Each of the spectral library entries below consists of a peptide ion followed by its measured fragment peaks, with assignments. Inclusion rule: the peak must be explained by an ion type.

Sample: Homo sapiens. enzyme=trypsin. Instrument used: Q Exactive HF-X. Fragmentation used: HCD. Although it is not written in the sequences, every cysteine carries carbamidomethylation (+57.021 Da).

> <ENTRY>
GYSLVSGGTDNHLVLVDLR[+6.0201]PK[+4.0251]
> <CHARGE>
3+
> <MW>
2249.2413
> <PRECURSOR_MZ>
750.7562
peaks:
221.0931 | 343 b_2
248.1914 | 49 y_2
282.1806 | 68 internal-SLV-H2O
290.1140 | 413 b_3-H2O
300.1918 | 60 internal-SLV
308.1250 | 434 b_3
393.2137 | 84 a_4
403.1972 | 273 b_4-H2O
410.3128 | 53 y_3
421.2083 | 111 b_4
502.2657 | 48 b_5-H2O
523.3961 | 727 y_4
638.4203 | 201 y_5
737.4986 | 150 y_6
793.9667 | 67 y_14++
822.4800 | 366 y_15++
850.5859 | 300 y_7
856.9863 | 94 y_16-H2O++
857.4850 | 259 y_16-NH3++
865.9937 | 999 y_16++
906.5165 | 67 y_17-H2O++
915.5322 | 512 y_17++
949.6486 | 351 y_8
972.0735 | 84 y_18++
1015.5853 | 124 y_19++
1041.5690 | 662 b_20-H2O++
1062.7349 | 234 y_9
1199.7797 | 70 y_10
Assignment confidence: 99%